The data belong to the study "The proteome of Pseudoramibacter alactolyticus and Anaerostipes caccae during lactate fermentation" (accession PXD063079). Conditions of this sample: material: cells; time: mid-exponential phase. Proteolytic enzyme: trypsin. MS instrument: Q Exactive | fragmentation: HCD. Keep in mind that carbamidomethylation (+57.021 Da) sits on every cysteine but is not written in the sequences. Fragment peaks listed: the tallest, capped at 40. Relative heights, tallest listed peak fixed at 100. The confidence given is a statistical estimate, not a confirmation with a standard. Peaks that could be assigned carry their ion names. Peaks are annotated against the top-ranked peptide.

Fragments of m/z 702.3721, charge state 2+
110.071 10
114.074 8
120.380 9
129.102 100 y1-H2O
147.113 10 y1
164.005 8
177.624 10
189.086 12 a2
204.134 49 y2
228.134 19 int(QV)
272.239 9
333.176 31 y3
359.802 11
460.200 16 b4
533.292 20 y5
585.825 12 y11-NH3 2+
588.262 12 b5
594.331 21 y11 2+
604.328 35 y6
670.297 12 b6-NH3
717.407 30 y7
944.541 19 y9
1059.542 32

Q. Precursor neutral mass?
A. 1402.730 Da [(m/z − 1.00728) × 2].

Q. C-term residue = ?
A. That is lysine (K).

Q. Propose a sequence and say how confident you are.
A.
1. SEKDQVLATVEGK (confidence 0.99)

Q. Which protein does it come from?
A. PPIC-type PPIASE domain protein (HMP0721_0640, E6MF57, Pseudoramibacter alactolyticus), residues 13 to 25.

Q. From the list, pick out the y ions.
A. y1, y2, y3, y5, y6, y7, y9 and y11.